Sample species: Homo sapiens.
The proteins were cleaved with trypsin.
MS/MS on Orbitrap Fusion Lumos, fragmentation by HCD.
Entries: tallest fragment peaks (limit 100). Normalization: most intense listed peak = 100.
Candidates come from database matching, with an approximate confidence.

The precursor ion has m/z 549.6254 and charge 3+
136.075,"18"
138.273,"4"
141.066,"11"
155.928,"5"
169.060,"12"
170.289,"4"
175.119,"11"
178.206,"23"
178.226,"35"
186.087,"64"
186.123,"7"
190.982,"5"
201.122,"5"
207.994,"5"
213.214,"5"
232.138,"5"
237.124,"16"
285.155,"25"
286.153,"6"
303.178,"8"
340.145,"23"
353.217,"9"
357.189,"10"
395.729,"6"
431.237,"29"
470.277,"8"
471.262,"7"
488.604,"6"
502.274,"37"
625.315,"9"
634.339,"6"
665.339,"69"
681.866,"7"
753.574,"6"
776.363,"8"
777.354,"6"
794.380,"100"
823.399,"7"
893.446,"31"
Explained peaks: 175.119 is y1+; 303.178 is y2+; 431.237 is y3+; 502.274 is y4+; 665.339 is y5+; 794.380 is y6+; 893.446 is y7+; 625.315 is y9++; 681.866 is y10++; 186.087 is b2+; 285.155 is b3+; 286.153 is y2-NH3+; 776.363 is y6-H2O+; 777.354 is y6-NH3+; 169.060 is b2-NH3+; 357.189 is internal NK(+114.04); 136.075 is immonium Y
Proposed sequence: ANVLNK(+114.04)VEYAQQR
Posterior probability: 99%
Alternative assignments: none
Formula: C70H115N23O23; Theoretical neutral mass: 1645.8536 Da; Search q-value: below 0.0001; Source protein: Transmembrane protein 9B (TMEM9B, Q9NQ34); Residues: 166-178; Protein's organism: Homo sapiens; Order taken from the database: A1-N2, N5-K6